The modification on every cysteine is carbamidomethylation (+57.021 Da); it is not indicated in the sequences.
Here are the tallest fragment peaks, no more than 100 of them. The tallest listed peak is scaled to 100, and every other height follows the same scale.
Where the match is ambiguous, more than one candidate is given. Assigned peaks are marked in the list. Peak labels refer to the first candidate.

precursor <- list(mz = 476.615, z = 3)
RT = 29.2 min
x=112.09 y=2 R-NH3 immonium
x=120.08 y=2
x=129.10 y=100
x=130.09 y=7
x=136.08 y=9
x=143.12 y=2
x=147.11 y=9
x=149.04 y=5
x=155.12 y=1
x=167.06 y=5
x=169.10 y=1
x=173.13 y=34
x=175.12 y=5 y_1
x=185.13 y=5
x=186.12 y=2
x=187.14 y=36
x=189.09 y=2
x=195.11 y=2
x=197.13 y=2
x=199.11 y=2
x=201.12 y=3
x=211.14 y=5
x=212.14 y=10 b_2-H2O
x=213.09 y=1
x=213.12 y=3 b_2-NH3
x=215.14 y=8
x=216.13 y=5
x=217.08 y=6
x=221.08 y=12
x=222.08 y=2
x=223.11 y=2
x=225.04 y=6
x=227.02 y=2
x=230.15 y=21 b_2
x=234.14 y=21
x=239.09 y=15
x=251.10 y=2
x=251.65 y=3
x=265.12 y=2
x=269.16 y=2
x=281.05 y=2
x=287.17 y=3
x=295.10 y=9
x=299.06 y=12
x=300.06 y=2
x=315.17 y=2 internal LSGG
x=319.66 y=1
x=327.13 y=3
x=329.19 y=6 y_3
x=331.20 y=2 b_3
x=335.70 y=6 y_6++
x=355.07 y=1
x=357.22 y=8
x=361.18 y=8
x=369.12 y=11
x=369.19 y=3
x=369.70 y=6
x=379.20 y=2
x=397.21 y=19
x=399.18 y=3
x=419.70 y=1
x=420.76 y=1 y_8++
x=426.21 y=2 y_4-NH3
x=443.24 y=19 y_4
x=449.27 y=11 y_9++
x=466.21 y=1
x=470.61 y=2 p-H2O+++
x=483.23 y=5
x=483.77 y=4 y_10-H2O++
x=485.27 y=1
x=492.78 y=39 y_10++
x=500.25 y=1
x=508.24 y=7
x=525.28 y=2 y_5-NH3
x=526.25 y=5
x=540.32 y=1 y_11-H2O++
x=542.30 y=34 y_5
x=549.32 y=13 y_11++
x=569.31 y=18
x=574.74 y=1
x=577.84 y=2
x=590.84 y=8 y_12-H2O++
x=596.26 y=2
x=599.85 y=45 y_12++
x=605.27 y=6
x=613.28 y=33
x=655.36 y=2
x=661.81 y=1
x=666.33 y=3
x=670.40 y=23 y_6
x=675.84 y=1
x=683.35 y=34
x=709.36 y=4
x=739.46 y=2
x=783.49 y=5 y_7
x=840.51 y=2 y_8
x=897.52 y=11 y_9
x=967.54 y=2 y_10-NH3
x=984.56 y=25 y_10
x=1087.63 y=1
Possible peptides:
1. TKTLSGGIKVNGPR: 99%
Modified residues: none
Source protein: Guanylate-binding protein 3 (GBP3, Q9H0R5)
Protein positions: 277-290
Order not fixed by the main ion series: T1-K2, G12-P13

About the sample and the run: The sample was obtained from Homo sapiens. Enzyme used for proteolysis: trypsin. The fragmentation method was HCD.